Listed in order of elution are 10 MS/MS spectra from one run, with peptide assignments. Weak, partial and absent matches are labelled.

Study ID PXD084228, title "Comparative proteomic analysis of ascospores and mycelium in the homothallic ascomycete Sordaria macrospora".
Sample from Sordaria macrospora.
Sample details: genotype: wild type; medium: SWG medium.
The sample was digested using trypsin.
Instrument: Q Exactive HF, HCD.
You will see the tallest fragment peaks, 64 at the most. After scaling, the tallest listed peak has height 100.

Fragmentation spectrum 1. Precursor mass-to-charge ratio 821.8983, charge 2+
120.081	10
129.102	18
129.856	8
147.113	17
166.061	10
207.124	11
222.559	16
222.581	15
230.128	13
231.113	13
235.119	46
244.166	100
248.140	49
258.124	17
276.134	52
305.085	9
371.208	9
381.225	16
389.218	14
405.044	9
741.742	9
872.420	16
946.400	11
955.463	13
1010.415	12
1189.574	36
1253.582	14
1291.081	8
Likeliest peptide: QFLPHM[+15.9949]SAGFEHPK with an M+1 precursor
Reliability: highly likely
Protein match: PABS domain-containing protein (SMACR_06606, A0A8S8ZQ55)
Precursor neutral mass: 1641.782 Da (M+1 peak)
Interpreted peaks:
  147.11 y1
  244.17 y2
  381.23 y3
  872.42 y8
  1253.58 y11
  276.13 b2
  389.22 b3
  129.10 y1-H2O
  955.46 y9-CH4SO
  1189.57 y11-CH4SO
  258.12 b2-H2O
  371.21 b3-H2O
  248.14 a2
  207.12 internal PH-CO
  235.12 internal PH
  120.08 imm(F)

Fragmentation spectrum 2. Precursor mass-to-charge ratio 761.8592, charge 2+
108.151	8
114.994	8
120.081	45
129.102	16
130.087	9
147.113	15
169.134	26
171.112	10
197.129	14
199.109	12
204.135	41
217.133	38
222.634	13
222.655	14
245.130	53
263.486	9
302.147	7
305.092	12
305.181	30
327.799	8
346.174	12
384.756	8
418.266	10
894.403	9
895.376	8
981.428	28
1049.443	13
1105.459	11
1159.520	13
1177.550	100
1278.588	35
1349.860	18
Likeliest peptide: FPTPVSHSDDLTGK with a sodium ion in place of a proton (+21.982 Da); the site is not settled
Reliability: highly likely
Protein match: Ribosomal protein (SMACR_06705, A0A8S8ZX73)
Precursor neutral mass: 1521.704 Da
Interpreted peaks:
  147.11 y1
  204.14 y2
  305.18 y3
  418.27 y4
  894.40 y8
  981.43 y9
  1177.55 y11
  1278.59 y12
  245.13 b2
  346.17 b3
  1105.46 b10
  129.10 y1-H2O
  130.09 y1-NH3
  217.13 a2
  169.13 internal PV-CO
  171.11 internal PT-CO
  197.13 internal PV
  199.11 internal PT
  120.08 imm(F)

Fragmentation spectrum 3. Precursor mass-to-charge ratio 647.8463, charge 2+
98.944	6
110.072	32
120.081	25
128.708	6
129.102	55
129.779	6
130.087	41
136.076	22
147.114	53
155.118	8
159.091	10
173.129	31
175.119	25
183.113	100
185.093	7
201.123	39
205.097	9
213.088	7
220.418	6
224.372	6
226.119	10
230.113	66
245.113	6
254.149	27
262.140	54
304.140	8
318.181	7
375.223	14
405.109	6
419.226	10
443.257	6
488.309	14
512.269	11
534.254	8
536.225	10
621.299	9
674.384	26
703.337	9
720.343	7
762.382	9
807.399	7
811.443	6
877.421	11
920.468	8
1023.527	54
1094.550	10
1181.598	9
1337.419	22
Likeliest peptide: LSAPS[+27.9949]HWLLDK
Reliability: highly likely
Precursor error: +4.9 ppm
Protein match: 40S ribosomal protein S4 (SMACR_05267, A0A8S9A292)
Precursor neutral mass: 1293.678 Da
Interpreted peaks:
  147.11 y1
  262.14 y2
  375.22 y3
  488.31 y4
  674.38 y5
  811.44 y6
  1023.53 y8
  512.27 y8²⁺
  1094.55 y9
  1181.60 y10
  201.12 b2
  621.30 b6
  920.47 b8
  129.10 y1-H2O
  130.09 y1-NH3
  245.11 y2-NH3
  183.11 b2-H2O
  254.15 b3-H2O
  173.13 a2
  185.09 internal PS[+27.9949]-CO
  213.09 internal PS[+27.9949]
  536.23 internal PS[+27.9949]HW
  110.07 imm(H)
  159.09 imm(W)

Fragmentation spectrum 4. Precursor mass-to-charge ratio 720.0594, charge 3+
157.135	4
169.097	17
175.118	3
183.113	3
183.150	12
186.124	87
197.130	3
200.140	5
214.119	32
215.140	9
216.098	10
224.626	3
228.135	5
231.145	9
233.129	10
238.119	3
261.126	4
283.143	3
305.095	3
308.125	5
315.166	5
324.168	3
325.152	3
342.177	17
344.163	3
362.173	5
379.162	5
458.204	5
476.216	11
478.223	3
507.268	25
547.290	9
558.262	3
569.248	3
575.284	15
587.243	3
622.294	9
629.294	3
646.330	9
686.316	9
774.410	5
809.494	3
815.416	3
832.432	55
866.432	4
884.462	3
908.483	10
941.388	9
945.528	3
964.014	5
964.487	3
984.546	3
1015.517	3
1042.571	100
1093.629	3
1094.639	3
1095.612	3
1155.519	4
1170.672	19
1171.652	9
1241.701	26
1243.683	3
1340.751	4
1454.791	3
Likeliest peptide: NVQPYTNVAKPIPIDQFGR with an M+1 precursor
Reliability: almost certain
Protein match: Small ribosomal subunit protein uS9m (SMACR_02672, A0A8S9A3G5)
Precursor neutral mass: 2157.156 Da (M+1 peak)
Interpreted peaks:
  175.12 y1
  507.27 y4
  622.29 y5
  832.43 y7
  945.53 y8
  1042.57 y9
  1170.67 y10
  1241.70 y11
  1340.75 y12
  1454.79 y13
  908.48 y16²⁺
  214.12 b2
  342.18 b3
  815.42 y7-NH3
  964.01 y17-NH3²⁺
  324.17 b3-H2O
  325.15 b3-NH3
  686.32 b6-NH3
  186.12 a2
  200.14 internal AK
  216.10 internal TN
  228.14 internal VQ
  233.13 internal PY-CO
  261.13 internal PY
  315.17 internal TNV
  344.16 internal PYT-H2O
  362.17 internal PYT
  379.16 internal YTN
  476.22 internal PYTN
  575.28 internal PYTNV

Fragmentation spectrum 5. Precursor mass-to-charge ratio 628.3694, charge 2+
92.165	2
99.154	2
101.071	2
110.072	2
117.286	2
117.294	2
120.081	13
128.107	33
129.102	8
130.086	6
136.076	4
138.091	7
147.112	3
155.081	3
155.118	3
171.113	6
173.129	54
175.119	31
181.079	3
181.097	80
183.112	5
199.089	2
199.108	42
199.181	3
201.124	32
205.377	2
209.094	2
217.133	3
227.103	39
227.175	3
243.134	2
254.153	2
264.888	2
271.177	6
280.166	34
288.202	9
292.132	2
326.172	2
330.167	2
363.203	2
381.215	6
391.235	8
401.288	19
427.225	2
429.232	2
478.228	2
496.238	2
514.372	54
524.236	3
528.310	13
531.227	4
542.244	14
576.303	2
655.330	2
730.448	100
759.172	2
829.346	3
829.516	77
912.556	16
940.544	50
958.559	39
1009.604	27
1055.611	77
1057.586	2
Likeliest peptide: VTPT[+27.9949]VTDIIIR
Reliability: highly likely
Precursor error: +4.7 ppm
Protein match: 40S ribosomal protein S3 (SMACR_01921, A0A8S8ZF38)
Precursor neutral mass: 1254.724 Da
Interpreted peaks:
  175.12 y1
  288.20 y2
  401.29 y3
  514.37 y4
  730.45 y6
  829.52 y7
  958.56 y8
  1055.61 y9
  528.31 y9²⁺
  201.12 b2
  271.18 y2-NH3
  940.54 y8-H2O
  183.11 b2-H2O
  280.17 b3-H2O
  173.13 a2
  171.11 internal TP-CO
  181.10 internal TP-H2O
  199.11 internal TP
  199.18 internal II-CO
  209.09 internal PT[+27.9949]-H2O
  227.10 internal PT[+27.9949]
  227.18 internal II
  326.17 internal PT[+27.9949]V
  330.17 internal T[+27.9949]VT
  429.23 internal VTDI
  542.24 internal PT[+27.9949]VTD
  655.33 internal PT[+27.9949]VTDI

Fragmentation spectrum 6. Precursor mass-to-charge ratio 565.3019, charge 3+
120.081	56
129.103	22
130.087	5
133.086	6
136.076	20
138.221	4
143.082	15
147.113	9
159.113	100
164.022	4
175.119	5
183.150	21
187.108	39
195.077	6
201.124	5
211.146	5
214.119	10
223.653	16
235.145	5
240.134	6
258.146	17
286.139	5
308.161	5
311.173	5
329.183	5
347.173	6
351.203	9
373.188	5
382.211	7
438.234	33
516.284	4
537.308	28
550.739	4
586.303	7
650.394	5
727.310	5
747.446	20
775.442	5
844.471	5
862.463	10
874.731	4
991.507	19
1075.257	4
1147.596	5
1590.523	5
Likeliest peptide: SVAAAFGVES[+27.9949]PIVSGFK
Reliability: highly likely
Precursor error: +6.8 ppm
Protein match: 60S ribosomal protein L13 (SMACR_12601, A0A8S8ZXY5)
Precursor neutral mass: 1692.884 Da
Interpreted peaks:
  147.11 y1
  351.20 y3
  438.23 y4
  537.31 y5
  650.39 y6
  747.45 y7
  862.46 y8
  991.51 y9
  1147.60 y11
  187.11 b2
  258.15 b3
  329.18 b4
  129.10 y1-H2O
  130.09 y1-NH3
  844.47 y8-H2O
  240.13 b3-H2O
  311.17 b4-H2O
  382.21 b5-H2O
  586.30 b7-H2O
  159.11 a2
  143.08 internal AA
  183.15 internal PI-CO
  211.15 internal PI
  214.12 internal AAA
  286.14 internal GVE
  347.17 internal AAFG
  120.08 imm(F)

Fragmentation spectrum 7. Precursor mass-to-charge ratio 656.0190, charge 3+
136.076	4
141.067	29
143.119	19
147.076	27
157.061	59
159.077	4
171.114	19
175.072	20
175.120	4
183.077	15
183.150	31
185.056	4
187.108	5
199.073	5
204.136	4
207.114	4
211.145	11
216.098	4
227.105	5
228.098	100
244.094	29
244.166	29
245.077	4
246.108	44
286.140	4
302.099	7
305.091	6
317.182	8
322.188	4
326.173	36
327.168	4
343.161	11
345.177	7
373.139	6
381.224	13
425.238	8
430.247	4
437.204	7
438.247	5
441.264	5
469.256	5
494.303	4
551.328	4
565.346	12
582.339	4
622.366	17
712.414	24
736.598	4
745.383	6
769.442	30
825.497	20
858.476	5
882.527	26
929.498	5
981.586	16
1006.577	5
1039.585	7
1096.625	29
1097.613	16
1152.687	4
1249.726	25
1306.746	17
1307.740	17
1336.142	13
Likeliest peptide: SSAVADEPIDVLFALH[+57.0215]PK
Reliability: about even
Runners-up: SSAVAD[+57.0215]EPIDVLFALHPK - less likely
The site of the modification is ambiguous.
Precursor neutral mass: 1965.035 Da
Interpreted peaks (top candidate):
  244.17 y2
  438.25 y3
  551.33 y4
  622.37 y5
  769.44 y6
  882.53 y7
  981.59 y8
  1096.63 y9
  1306.75 y11
  175.07 b2
  246.11 b3
  345.18 b4
  157.06 b2-H2O
  228.10 b3-H2O
  327.17 b4-H2O
  147.08 a2
  317.18 a4
  141.07 internal SA-H2O
  143.12 internal AV-CO
  159.08 internal SA
  171.11 internal AV
  183.15 internal PI-CO
  211.15 internal PI
  227.11 internal EP
  245.08 internal DE
  286.14 internal VAD
  326.17 internal PID
  425.24 internal PIDV
  1307.74 y11 13C

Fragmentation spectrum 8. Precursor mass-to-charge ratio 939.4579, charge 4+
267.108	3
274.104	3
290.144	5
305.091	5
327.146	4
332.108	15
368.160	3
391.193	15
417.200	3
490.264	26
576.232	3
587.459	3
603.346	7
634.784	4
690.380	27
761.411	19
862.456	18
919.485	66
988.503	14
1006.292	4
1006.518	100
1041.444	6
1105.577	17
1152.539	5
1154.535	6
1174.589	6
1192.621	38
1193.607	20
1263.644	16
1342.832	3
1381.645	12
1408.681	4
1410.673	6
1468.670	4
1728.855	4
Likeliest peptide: TDDLKSDEHINISFLNSTTGDWASVSGTASIVTDR with an M+2 precursor
Reliability: almost certain
Protein match: General stress protein FMN-binding split barrel domain-containing protein (SMACR_00802, A0A8S8ZZU6)
Precursor neutral mass: 3753.802 Da (M+2 peak)
Interpreted peaks:
  290.14 y2
  391.19 y3
  490.26 y4
  603.35 y5
  690.38 y6
  761.41 y7
  862.46 y8
  919.49 y9
  1006.52 y10
  1105.58 y11
  1192.62 y12
  1263.64 y13
  332.11 b3
  1041.44 b9
  1154.54 b10
  634.78 b11²⁺
  1381.65 b12
  1468.67 b13
  1728.86 b15
  1152.54 b21²⁺
  988.50 y10-H2O
  1174.59 y12-H2O
  1408.68 b26-H2O²⁺
  267.11 internal EH
  274.10 internal TGD

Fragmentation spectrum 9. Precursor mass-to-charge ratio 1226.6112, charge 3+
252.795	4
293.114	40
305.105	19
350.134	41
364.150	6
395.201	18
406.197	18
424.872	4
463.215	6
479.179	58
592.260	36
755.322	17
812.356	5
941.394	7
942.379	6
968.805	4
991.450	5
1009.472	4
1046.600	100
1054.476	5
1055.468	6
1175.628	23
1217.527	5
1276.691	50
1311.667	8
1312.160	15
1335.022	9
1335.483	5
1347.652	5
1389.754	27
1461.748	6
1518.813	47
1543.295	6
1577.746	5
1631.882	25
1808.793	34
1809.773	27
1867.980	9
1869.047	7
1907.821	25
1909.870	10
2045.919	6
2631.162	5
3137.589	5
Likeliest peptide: DAYELYGELPGAEREDVHIELTEPNTLLIYGR with an M+2 precursor
Reliability: highly likely
Protein match: SHSP domain-containing protein (SMACR_05679, A0A8S8ZEY1)
Precursor neutral mass: 3676.812 Da (M+2 peak)
Interpreted peaks:
  395.20 y3
  1046.60 y9
  1175.63 y10
  1276.69 y11
  1389.75 y12
  1518.81 y13
  1631.88 y14
  1311.67 y23²⁺
  350.13 b3
  479.18 b4
  592.26 b5
  755.32 b6
  812.36 b7
  941.39 b8
  1054.48 b9
  1808.79 b16
  293.11 internal YE
  364.15 internal AYE
  406.20 internal YEL
  463.22 internal ELYG
  1312.16 y23²⁺ 13C

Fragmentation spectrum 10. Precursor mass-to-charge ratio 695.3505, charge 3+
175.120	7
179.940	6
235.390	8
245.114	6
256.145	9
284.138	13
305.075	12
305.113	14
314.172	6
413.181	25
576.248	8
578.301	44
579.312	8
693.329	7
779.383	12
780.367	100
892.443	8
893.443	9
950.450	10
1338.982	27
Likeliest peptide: AGIPWEYFNLISN[+0.9840]GFQAR
Reliability: highly likely
Precursor error: +6.4 ppm
Protein match: Phosphoribosylglycinamide formyltransferase (SMACR_01524, A0A8S8ZE10)
Precursor neutral mass: 2083.030 Da
Interpreted peaks:
  175.12 y1
  578.30 y5
  693.33 y6
  780.37 y7
  893.44 y8
  256.15 internal PW-CO
  284.14 internal PW
  413.18 internal PWE
  576.25 internal PWEY